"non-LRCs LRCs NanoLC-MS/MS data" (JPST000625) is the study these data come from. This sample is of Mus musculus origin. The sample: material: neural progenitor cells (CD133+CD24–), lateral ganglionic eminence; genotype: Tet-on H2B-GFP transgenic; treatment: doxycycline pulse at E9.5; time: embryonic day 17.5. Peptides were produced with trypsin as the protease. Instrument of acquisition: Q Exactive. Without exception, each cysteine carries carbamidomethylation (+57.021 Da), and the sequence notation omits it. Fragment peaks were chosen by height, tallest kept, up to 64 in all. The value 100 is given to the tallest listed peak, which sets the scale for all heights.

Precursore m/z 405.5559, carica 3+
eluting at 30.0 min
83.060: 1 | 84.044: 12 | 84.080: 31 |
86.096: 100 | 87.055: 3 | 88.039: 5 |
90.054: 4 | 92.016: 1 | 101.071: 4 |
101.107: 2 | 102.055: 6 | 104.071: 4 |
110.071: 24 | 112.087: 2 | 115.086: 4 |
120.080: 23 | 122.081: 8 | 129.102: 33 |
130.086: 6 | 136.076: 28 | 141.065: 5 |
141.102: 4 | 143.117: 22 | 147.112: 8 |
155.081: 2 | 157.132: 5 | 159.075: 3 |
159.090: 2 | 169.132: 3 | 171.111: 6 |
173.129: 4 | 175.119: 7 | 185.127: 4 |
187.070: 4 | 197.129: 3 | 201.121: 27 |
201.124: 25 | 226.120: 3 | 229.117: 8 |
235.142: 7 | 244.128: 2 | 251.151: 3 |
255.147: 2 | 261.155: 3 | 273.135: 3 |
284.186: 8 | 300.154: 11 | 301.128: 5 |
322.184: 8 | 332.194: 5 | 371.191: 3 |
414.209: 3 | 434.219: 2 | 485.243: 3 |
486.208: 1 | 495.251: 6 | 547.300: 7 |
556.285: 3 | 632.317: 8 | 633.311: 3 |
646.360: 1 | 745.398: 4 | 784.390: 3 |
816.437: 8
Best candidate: VADIALHYANK - very strong
Mods: none
Monoisotopic mass: 1213.6455 Da
Share of listed intensity explained: 69%
Bond coverage: 8 of 10
Annotation: 147.112 is y1+, 261.155 is y2+, 332.194 is y3+, 495.251 is y4+, 632.317 is y5+, 745.398 is y6+, 816.437 is y7+, 171.111 is b2+, 129.102 is y1-H2O+, 130.086 is y1-NH3+, 244.128 is y2-NH3+, 143.117 is a2+, 157.132 is IA-CO internal, 159.075 is AD-CO internal, 185.127 is IA internal, 187.070 is AD internal, 201.124 is DI-CO internal, 229.117 is DI internal, 251.151 is LH internal, 273.135 is HY-CO internal, 300.154 is ADI internal, 301.128 is HY internal, 322.184 is ALH internal, 371.191 is ADIA internal, 486.208 is HYAN internal, 84.080 is K-NH3 immonium, 86.096 is L/I immonium, 87.055 is N immonium, 88.039 is D immonium, 101.107 is K immonium, 110.071 is H immonium, 136.076 is Y immonium